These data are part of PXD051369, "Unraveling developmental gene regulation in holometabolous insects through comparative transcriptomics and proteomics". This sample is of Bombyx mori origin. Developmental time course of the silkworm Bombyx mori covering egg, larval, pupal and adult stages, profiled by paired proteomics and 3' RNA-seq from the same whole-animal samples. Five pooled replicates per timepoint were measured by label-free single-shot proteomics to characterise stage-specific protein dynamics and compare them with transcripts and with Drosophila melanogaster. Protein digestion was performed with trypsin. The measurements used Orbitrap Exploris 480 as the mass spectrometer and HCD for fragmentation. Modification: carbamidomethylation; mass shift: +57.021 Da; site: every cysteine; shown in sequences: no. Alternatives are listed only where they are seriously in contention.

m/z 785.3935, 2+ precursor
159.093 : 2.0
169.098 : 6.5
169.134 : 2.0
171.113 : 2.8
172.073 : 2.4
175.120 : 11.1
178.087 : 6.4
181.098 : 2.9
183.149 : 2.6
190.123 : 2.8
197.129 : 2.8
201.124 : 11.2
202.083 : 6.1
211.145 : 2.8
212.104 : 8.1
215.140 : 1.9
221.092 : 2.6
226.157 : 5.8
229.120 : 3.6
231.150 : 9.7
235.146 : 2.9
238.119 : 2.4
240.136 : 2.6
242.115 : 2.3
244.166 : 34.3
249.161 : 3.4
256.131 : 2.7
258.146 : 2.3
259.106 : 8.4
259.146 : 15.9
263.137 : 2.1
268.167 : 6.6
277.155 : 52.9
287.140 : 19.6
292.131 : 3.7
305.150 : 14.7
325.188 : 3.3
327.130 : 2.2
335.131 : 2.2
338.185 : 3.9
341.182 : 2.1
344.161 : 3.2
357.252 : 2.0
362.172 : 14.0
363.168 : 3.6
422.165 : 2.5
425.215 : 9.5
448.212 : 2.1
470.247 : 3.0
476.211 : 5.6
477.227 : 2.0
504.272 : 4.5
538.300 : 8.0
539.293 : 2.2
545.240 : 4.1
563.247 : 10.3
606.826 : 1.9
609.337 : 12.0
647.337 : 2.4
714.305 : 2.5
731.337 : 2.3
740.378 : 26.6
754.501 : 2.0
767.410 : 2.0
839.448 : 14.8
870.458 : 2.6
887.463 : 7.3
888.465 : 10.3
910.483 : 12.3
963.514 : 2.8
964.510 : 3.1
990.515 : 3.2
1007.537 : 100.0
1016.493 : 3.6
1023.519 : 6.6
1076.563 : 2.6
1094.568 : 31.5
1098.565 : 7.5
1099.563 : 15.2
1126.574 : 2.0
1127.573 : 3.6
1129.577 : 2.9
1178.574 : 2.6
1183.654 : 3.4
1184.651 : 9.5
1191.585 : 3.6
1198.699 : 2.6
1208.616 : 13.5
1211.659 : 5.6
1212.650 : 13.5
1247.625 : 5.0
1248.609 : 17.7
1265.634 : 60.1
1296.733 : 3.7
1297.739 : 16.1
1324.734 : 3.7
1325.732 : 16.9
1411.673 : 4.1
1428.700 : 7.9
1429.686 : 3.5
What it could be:
1) (+42.01)-VYGNSPAVMALSYR: moderate
Explained peaks:
y1 175.120
y2 338.185
y3 425.215
y4 538.300
y5 609.337
y6 740.378
y7 839.448
y8 910.483
y9 1007.537
y9++ 504.272
y10 1094.568
y11 1208.616
y12 1265.634
y13 1428.700
b2 305.150
b3 362.172
b4 476.211
b5 563.247
b7 731.337
y9-NH3 990.515
y10-H2O 1076.563
y11-NH3 1191.585
y12-H2O 1247.625
y12-NH3 1248.609
y13-NH3 1411.673
b2-H2O 287.140
b3-H2O 344.161
b5-H2O 545.240
b7-NH3 714.305
a2 277.155
internal PA 169.098
internal AV 171.113
internal GN 172.073
internal LS 201.124
internal NS 202.083
internal YG 221.092
internal SPA-H2O 238.119
internal SPA 256.131
internal GNS 259.106
internal PAV 268.167
internal YGNS 422.165
internal PAVMA 470.247